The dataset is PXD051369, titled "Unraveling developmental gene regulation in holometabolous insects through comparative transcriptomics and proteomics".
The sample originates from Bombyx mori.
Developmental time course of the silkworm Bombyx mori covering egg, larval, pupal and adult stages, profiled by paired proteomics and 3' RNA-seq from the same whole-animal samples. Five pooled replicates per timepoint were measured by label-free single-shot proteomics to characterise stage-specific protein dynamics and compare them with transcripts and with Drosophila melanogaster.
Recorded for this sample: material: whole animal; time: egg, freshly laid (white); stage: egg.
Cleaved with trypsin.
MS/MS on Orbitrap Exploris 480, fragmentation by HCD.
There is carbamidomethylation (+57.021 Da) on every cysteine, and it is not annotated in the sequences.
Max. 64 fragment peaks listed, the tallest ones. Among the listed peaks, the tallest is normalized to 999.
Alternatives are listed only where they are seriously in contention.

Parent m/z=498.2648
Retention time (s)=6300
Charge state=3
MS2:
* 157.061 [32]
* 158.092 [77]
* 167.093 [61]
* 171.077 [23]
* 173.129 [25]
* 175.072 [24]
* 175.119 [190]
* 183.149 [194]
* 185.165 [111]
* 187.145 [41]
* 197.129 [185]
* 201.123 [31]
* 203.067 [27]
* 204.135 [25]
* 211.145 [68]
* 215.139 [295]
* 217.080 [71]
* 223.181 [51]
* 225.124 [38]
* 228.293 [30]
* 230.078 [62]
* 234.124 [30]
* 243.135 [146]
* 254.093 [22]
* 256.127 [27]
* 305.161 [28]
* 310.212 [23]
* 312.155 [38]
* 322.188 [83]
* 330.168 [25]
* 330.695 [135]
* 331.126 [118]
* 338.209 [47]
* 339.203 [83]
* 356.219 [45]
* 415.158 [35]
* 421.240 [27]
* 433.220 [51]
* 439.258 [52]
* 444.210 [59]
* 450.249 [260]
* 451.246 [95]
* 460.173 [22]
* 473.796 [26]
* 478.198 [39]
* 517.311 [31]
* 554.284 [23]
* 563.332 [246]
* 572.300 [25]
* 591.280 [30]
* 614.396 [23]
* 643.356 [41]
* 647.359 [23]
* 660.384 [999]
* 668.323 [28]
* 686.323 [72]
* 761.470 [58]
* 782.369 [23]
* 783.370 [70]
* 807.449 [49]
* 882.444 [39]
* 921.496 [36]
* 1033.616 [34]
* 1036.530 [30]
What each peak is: 175.119: y1 +R, 322.188: y2 +F, 450.249: y3 +Q, 563.332: y4 +I, 660.384: y5 +P, 330.695: y5++, 807.449: y6 +F, 921.496: y7 +N, 1036.530: y8 +D, 243.135: b2 +EI, 356.219: b3 +I, 572.300: b5 +TD, 158.092: y1-NH3, 305.161: y2-NH3, 433.220: y3-NH3, 643.356: y5-NH3, 225.124: b2-H2O, 338.209: b3-H2O, 439.258: b4-H2O, 554.284: b5-H2O, 668.323: b6-H2O, 215.139: a2, 183.149: internal-PI-CO, 211.145: internal-PI, 217.080: internal-TD, 230.078: internal-DN, 312.155: internal-ITD-H2O, 330.168: internal-ITD, 331.126: internal-TDN, 339.203: internal-PIQ, 444.210: internal-ITDN, 478.198: internal-TDNF
Likeliest peptide: EIITDNFPIQFR
Conf.: 99%
Alternatives: none in contention
Molecular formula: C69H105N17O20; Intensity explained: 73%; Bond coverage: 10 of 11; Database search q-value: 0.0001; Protein: 30K protein 24 (101735775, H9B457); Residues: 80-91; Neutral mass: 1491.773 Da; Order not shown by the fragments: E1-I2